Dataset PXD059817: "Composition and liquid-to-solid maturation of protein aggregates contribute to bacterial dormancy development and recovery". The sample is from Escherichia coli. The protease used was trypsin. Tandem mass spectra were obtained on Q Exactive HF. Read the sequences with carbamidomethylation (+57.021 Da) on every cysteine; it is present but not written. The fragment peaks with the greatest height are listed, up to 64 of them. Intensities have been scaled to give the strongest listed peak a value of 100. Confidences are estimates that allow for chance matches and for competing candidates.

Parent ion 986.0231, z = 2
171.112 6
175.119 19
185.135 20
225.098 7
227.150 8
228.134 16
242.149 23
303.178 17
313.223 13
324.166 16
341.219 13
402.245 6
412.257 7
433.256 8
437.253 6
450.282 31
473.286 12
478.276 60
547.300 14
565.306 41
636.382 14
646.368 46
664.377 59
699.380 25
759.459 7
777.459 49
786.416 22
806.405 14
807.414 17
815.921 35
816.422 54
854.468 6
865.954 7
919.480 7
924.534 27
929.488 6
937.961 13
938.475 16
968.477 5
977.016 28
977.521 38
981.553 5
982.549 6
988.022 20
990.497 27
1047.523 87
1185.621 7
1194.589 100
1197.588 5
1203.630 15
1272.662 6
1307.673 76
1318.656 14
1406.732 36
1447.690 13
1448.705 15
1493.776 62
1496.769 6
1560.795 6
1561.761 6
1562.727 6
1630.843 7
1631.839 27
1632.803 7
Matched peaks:
| m/z | ion |
|---|---|
| 175.12 | y1 +R |
| 303.18 | y3 +AG |
| 402.25 | y4 +V |
| 473.29 | y5 +A |
| 699.38 | y7 +PE |
| 786.42 | y8 +S |
| 990.50 | y10 +GF |
| 1047.52 | y11 +G |
| 1194.59 | y12 +F |
| 1307.67 | y13 +I |
| 1406.73 | y14 +V |
| 1493.78 | y15 +S |
| 1630.84 | y16 +H |
| 815.92 | y16^2 |
| 929.49 | y19^2 +GAV |
| 171.11 | b2 +IG |
| 242.15 | b3 +A |
| 341.22 | b4 +V |
| 478.28 | b5 +H |
| 565.31 | b6 +S |
| 664.38 | b7 +V |
| 777.46 | b8 +I |
| 924.53 | b9 +F |
| 981.55 | b10 +G |
| 1272.66 | b13 +GFS |
| 807.41 | y16-NH3^2 |
| 547.30 | b6-H2O |
| 646.37 | b7-H2O |
| 759.46 | b8-H2O |
| 313.22 | a4 |
| 450.28 | a5 |
| 636.38 | a7 |
| 977.02 | precursor-H2O^2 |
| 977.52 | precursor-NH3^2 |
| 225.10 | int HS |
| 228.13 | int GAV |
| 324.17 | int VHS |
| 437.25 | int HSVI |
| 816.42 | y16^2 iso1 |
| 982.55 | b10 iso1 |
Putative IDs:
* IGAVHSVIFGGFSPEAVAGR | high, 99%
Modified residues: none; Chemical formula: C90H139N25O25; Monoisotopic mass: 1970.0374 Da; Precursor error: -2.9 ppm; Explained intensity: 82%; Cleavages seen: 16 of 19; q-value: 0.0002; Source protein: Acetyl-coenzyme A synthetase (acs, Q8X5T5); Protein's organism: Escherichia coli; Measured neutral mass: 1970.032 Da; Residues whose order the peaks leave open: G11-F12, P14-E15, A18-G19